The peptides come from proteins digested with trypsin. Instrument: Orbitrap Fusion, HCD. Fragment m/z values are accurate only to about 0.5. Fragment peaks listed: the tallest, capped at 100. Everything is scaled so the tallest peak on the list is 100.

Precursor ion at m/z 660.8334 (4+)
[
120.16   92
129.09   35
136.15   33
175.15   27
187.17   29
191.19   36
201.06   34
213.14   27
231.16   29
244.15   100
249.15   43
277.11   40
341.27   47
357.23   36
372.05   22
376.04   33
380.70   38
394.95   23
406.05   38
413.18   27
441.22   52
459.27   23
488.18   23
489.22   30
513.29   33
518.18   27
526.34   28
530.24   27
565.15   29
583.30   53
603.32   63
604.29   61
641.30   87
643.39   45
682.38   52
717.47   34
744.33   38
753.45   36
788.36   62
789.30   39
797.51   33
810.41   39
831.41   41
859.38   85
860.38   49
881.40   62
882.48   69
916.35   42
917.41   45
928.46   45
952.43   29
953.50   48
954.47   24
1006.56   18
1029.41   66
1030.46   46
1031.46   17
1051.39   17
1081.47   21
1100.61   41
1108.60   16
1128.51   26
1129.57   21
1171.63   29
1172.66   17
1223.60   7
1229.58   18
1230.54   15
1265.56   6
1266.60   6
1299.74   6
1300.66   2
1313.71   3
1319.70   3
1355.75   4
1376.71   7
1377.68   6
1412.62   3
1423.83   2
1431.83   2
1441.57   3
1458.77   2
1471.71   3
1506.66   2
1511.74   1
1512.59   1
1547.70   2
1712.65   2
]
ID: LRQDQFAFEEFTVLDTVIM[Oxidation]GHK (99%)
PTMs: oxidation on M19; Formula: C119H182N30O36S; Precursor error: -0.3 ppm; Matched intensity: 38%; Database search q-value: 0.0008; Neutral mass: 2639.304 Da; Order not shown by the fragments: L1-D4, D15-I18, G20-K22
Interpreted peaks: 341.27 is y(3) +GHK, 488.18 is y(4) +M[Oxidation], 916.35 is y(8), 1029.41 is y(9) +L, 1128.51 is y(10) +V, 1229.58 is y(11) +T, 1376.71 is y(12) +F, 753.45 is y(13)++ +E, 513.29 is b(4), 641.30 is b(5) +Q, 788.36 is b(6) +F, 394.95 is b(6)++, 859.38 is b(7) +A, 1006.56 is b(8) +F, 129.09 is y(1)-H2O, 583.30 is y(5)-H2O, 682.38 is y(6)-H2O, 797.51 is b(13)-H2O++, 120.16 is imm(F), 789.30 is b(6) isotope, 860.38 is b(7) isotope, 1030.46 is y(9) isotope, 1129.57 is y(10) isotope, 1230.54 is y(11) isotope, 1377.68 is y(12) isotope